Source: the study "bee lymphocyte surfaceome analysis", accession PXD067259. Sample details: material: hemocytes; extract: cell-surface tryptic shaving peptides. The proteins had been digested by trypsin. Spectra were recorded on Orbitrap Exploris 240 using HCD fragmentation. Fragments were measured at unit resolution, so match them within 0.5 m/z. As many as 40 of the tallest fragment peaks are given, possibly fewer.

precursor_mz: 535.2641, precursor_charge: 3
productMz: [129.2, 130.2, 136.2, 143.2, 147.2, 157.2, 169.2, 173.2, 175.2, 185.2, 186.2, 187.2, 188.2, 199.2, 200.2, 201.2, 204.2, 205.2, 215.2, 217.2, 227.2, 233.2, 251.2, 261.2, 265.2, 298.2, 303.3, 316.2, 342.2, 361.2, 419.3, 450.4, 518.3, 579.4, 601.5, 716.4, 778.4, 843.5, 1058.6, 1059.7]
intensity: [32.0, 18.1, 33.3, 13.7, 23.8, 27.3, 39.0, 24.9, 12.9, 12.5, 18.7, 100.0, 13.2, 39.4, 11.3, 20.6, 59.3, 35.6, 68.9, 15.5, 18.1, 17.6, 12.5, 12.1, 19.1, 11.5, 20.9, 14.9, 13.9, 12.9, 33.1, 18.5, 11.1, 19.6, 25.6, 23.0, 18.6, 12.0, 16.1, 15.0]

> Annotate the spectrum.
147.2 → y1 +K
204.2 → y2 +G
303.3 → y3 +V
450.4 → y4 +F
579.4 → y5 +E
716.4 → y6 +H
1058.6 → y9 +DNL
215.2 → b2 +VD
129.2 → y1-H2O
186.2 → y2-H2O
187.2 → a2
518.3 → a5

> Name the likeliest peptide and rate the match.
VDVTMDNLHEFVGK, confident

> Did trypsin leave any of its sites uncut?
Missed sites: 0.

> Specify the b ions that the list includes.
b2.

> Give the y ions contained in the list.
y1, y2, y3, y4, y5, y6 and y9.

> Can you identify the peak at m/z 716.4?
The peak at m/z 716.4 is assigned to y6, which represents the last 6 residues (HEFVGK), charge 1+.